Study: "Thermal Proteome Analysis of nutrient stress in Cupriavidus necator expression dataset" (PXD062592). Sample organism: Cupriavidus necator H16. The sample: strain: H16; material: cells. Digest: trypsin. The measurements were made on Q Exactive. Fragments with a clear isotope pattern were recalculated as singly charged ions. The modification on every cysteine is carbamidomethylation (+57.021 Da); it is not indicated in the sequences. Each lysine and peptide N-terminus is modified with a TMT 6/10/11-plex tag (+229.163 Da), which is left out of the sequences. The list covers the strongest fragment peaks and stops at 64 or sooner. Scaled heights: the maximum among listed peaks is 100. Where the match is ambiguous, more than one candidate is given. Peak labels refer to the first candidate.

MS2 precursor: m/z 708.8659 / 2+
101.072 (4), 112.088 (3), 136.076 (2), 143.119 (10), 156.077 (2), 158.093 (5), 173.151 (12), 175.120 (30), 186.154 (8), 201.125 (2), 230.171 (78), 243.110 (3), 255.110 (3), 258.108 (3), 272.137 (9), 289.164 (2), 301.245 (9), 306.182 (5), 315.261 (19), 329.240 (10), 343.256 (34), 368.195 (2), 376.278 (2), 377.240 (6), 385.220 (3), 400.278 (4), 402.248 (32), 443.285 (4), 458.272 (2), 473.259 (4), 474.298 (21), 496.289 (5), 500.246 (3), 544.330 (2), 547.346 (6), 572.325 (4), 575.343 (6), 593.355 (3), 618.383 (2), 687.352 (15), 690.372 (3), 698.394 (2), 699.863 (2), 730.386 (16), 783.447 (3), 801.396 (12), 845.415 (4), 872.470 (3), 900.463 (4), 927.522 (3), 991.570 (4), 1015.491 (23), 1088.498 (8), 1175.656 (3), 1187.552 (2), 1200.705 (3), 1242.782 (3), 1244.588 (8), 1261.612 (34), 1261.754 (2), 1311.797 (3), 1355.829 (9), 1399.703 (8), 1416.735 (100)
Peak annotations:
y1 +R	175.120
y2 +N	289.164
y3 +L	402.248
y6 +NVD	730.386
y7 +D	845.415
y9 +NE	1088.498
b1 +V	329.240
b2 +N	443.285
b3 +E	572.325
b4 +D	687.352
b5 +N	801.396
b6 +V	900.463
b7 +D	1015.491
y1-17	158.093
y2-17	272.137
y3-17	385.220
y4-17	500.246
a1	301.245
a3	544.330
a6	872.470
p-18(2+)	699.863
p	1416.735
R-17 immonium	112.088
whole tag	230.171
Proposed sequence: VNEDNVDLNR (0.99)
Modifications: only the fixed ones; Chemical formula: C55[13C]4H98N17[15N]O22; Theoretical neutral mass: 1415.7208 Da; Intensity explained: 60%; Cleavages seen: 9 of 9; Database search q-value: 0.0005; Protein match: DUF2817 domain-containing protein (H16_A2094, Q0K9X8); Location: 113-122; Species: Cupriavidus necator; Measured neutral mass: 1415.717 Da; Stretches of unproven order: none